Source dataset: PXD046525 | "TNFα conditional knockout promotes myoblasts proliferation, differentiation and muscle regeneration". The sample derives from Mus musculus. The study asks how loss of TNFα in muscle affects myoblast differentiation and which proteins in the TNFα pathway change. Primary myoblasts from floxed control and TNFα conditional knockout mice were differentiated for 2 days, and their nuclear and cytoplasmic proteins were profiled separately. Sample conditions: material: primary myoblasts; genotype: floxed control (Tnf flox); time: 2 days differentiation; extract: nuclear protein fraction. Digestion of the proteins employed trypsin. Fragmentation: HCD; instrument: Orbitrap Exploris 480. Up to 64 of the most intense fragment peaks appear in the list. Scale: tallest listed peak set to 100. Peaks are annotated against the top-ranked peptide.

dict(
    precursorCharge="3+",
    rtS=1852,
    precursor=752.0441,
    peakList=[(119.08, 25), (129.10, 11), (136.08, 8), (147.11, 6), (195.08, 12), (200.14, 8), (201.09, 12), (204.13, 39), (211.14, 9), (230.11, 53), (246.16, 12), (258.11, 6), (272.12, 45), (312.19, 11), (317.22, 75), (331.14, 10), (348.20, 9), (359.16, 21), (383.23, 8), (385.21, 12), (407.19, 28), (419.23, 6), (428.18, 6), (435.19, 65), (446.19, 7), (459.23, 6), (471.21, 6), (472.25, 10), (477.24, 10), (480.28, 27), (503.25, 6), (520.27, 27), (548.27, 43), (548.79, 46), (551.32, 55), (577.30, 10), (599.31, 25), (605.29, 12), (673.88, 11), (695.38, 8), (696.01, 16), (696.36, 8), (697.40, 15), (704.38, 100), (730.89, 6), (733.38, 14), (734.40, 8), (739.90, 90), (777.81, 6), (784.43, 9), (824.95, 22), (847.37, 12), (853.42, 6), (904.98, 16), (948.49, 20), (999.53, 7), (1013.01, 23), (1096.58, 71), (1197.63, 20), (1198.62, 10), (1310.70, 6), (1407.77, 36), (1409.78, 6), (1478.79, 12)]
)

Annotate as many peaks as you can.
  246.16 y2
  472.25 y4
  697.40 y6
  784.43 y7
  999.53 y9
  1096.58 y10
  548.79 y10++
  1197.63 y11
  599.31 y11++
  1310.70 y12
  1407.77 y13
  704.38 y13++
  1478.79 y14
  739.90 y14++
  824.95 y16++
  904.98 y17++
  948.49 y18++
  1013.01 y19++
  230.11 b2
  359.16 b3
  446.19 b4
  847.37 b8
  695.38 y13-H2O++
  730.89 y14-H2O++
  428.18 b4-H2O
  201.09 EA internal
  211.14 PL internal
  258.11 QE internal
  312.19 PLT internal
  331.14 C(+57.02)GI internal
  383.23 APLT internal

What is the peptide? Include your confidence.
TQESC(+57.02)GIAPLTPSQSPKPEAR
Confidence in the match: firm, 99%

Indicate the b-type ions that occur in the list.
b2, b3, b4 and b8.

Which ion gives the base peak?
What appears at m/z 704.38 is y13++, namely the last 13 residues (PLTPSQSPKPEAR), charge 2+.

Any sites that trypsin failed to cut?
No site was missed.